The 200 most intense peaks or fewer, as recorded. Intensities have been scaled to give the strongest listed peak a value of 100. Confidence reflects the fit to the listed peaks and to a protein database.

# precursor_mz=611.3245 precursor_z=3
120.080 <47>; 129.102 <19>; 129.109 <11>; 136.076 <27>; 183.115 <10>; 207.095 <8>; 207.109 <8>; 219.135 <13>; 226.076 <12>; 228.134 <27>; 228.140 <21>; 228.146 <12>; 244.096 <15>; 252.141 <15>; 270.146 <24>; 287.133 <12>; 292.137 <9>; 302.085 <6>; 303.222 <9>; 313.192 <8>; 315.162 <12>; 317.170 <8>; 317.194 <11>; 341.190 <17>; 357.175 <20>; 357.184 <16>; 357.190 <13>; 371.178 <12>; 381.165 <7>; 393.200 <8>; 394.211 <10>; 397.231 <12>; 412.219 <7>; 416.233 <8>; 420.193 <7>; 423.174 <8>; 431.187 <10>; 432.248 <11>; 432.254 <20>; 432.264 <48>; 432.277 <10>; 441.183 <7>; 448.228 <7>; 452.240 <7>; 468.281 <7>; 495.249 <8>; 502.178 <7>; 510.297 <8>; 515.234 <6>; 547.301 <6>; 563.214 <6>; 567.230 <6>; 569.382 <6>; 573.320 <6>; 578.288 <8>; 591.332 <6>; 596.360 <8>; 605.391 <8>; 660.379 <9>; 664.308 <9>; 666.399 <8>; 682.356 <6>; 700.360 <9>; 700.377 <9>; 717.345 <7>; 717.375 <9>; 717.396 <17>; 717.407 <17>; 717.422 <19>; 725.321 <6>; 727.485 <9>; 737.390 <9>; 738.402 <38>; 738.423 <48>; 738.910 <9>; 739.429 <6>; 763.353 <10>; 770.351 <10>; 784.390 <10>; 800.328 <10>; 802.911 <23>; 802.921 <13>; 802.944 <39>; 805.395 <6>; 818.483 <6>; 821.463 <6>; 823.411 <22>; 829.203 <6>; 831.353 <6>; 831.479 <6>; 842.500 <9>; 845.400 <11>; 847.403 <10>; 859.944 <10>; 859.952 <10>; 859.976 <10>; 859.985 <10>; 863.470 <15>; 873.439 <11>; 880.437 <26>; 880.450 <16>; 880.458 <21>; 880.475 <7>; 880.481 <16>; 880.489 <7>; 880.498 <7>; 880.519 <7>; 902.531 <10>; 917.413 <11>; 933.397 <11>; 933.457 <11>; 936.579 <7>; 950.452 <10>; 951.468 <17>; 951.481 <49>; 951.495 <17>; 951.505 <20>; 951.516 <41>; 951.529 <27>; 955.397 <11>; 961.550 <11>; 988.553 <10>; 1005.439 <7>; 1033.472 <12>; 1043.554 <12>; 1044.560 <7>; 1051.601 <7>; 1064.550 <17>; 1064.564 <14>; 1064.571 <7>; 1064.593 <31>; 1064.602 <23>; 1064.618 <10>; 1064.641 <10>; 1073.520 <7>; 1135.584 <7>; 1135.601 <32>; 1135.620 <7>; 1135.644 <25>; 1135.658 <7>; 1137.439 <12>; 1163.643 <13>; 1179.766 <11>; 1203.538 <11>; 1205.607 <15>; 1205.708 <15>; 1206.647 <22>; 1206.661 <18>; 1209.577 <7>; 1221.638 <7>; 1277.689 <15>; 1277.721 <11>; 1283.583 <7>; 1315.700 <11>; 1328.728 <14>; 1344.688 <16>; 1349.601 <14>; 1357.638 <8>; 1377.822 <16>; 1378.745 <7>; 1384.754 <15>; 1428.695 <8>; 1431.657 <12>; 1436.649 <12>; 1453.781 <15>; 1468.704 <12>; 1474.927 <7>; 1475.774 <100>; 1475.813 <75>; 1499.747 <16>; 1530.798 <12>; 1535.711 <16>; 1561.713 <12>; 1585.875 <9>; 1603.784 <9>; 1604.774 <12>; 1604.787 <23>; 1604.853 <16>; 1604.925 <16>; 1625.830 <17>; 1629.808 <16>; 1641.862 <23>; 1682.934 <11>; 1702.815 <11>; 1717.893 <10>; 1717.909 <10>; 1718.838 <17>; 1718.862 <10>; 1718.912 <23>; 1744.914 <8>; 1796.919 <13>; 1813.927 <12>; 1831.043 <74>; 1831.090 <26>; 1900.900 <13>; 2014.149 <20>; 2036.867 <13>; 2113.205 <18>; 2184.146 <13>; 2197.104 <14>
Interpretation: INEPTAAAIAYGLDKRE
How sure: 99%
Elemental formula: C80H130N22O27 | Monoisotopic mass: 1830.9476 Da | Error: +2.2 ppm | Matched intensity: 19% | Backbone bonds with an ion: 14 of 16 | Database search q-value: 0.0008 | Neutral mass: 1830.952 Da | Residues whose order the peaks leave open: K15-E17
Peaks accounted for:
mz,ion
136.08,immonium Y
228.13,b2
270.15,internal PTA
287.13,y2-NH3
315.16,internal TAAA
357.18,b3
412.22,internal PTAAA
432.25,y3
547.30,y4
660.38,y5
700.36,y6-NH3
717.40,y6
738.40,y14 2+
738.91,y14 2+ 13C
802.92,y15 2+
859.94,y16 2+
863.47,b9-H2O
880.45,y7
933.46,y8-H2O
951.50,y8
1064.56,y9
1135.60,y10
1206.65,y11
1277.69,y12
1378.75,y13
1475.77,y14
1604.85,y15
1718.84,y16

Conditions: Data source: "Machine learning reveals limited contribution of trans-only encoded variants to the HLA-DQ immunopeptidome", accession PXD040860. Organism(s): Homo sapiens. Recorded for this sample: run type: fraction series; strain: IHW09075; material: HLA-homozygous B lymphoblastoid cells; medium: RPMI with 15% fetal bovine serum and sodium pyruvate; extract: HLA-DQ-bound peptides (SPVL3 antibody affinity eluate); fraction: RP-HPLC fraction 22. These peptides were analyzed without prior protease digestion. Instrument | TripleTOF 5600.